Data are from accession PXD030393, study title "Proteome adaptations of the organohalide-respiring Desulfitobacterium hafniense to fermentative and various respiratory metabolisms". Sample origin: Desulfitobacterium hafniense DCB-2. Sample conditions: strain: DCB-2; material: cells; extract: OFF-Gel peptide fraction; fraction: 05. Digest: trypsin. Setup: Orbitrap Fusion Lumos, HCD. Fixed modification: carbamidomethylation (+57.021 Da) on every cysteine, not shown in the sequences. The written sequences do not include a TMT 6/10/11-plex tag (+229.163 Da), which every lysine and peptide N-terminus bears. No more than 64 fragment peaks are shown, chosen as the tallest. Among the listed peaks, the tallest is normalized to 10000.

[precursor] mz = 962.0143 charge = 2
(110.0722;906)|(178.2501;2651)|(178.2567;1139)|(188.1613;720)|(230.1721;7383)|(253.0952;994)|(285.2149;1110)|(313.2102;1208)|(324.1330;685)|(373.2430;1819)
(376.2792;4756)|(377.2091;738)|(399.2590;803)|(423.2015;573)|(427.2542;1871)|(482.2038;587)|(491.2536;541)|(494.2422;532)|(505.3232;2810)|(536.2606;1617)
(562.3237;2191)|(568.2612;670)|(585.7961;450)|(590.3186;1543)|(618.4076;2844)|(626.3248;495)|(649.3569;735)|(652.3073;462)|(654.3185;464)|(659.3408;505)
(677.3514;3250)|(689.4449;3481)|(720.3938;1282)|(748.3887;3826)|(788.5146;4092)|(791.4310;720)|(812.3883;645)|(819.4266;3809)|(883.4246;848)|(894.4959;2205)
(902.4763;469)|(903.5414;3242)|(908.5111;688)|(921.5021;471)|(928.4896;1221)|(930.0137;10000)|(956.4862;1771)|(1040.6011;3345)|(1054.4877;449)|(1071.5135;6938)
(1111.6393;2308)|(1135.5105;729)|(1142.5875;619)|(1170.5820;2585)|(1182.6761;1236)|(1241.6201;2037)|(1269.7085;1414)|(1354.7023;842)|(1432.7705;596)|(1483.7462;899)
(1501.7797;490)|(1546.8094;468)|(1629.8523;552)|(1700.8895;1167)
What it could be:
* M(ox)NYSAAHDVALEK [secure]
Chemical formula: C78[13C]8H137N19[15N]2O26S | Matched intensity: 75% | Bond coverage: 12 of 12 | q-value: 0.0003 | Taxon: Desulfitobacterium hafniense | Residues whose order the peaks leave open: none
Ions assigned: y1 (376.2792), y2 (505.3232), y3 (618.4076), y4 (689.4449), y5 (788.5146), y6 (903.5414), y7 (1040.6011), y8 (1111.6393), y9 (1182.6761), y10 (1269.7085), y11 (1432.7705), y12 (1546.8094), b1 (377.2091), b2 (491.2536), b3 (654.3185), b5 (812.3883), b6 (883.4246), b8 (1135.5105), b8++ (568.2612), b2-CH4SO (427.2542), b3-CH4SO (590.3186), b4-CH4SO (677.3514), b5-CH4SO (748.3887), b6-CH4SO (819.4266), b7-CH4SO (956.4862), b8-CH4SO (1071.5135), b9-CH4SO (1170.5820), b10-CH4SO (1241.6201), b11-CH4SO (1354.7023), b12-CH4SO (1483.7462), a3 (626.3248), precursor-CH4SO++ (930.0137), int AHD (324.1330), int AHDV (423.2015), Imm-H (110.0722), intact tag (230.1721)